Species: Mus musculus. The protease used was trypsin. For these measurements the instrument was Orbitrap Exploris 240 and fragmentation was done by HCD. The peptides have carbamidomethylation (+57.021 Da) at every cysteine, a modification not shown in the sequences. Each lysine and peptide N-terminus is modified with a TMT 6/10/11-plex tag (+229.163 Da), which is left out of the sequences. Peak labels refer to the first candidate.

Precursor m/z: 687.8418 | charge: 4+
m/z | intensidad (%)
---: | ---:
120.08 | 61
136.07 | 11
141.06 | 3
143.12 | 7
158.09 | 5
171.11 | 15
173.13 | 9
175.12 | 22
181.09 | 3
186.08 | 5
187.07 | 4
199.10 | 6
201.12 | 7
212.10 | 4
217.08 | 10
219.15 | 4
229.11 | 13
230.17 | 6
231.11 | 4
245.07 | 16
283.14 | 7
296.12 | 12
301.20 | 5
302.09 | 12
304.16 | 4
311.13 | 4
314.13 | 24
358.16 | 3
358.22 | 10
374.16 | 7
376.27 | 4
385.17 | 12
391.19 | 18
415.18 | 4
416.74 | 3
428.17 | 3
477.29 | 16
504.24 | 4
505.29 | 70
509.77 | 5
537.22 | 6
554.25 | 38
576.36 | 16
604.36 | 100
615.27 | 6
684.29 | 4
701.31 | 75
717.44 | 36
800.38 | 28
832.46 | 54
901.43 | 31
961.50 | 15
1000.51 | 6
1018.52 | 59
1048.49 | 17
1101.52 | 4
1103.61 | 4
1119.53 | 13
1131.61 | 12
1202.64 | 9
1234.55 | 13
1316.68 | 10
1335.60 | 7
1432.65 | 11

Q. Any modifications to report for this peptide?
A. Negative.

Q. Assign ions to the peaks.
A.
ion	m/z
b4	604.36
y5	701.31
b3	505.29
imm F	120.08
b8	1018.52
b6	832.46
y4	554.25
b5	717.44
y7	901.43
y6	800.38
int. PTD	314.13
y1	175.12
y3	391.19
y8	1048.49
a4	576.36
int. DE	245.07
a3	477.29
b7	961.50
int. GL	171.11
y9	1119.53
y10	1234.55
int. LD	229.11
b9	1131.61
int. DEG	302.09
int. PTDA	385.17
int. PTD-H2O	296.12
y12	1432.65
imm Y	136.07
b2	358.22
int. TD	217.08
b11	1316.68
b10	1202.64
int. TV-CO	173.13
y11	1335.60
int. GL-CO	143.12
y3-NH3	374.16
int. TV	201.12
int. FY-CO	283.14
int. PT	199.10
intact tag	230.17
b8-H2O	1000.51
y4-NH3	537.22
y1-NH3	158.09
b1	301.20
int. AN	186.08
a9	1103.61
int. EG	187.07
int. FY	311.13
y2	304.16
int. NP	212.10
y5-NH3	684.29
y9-H2O	1101.52
int. LDEG	415.18
int. PT-H2O	181.09
int. NPTD	428.17
int. LDE	358.16

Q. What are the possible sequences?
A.
1. AGFVLDEGLANPTDAFTVFYSER - 0.99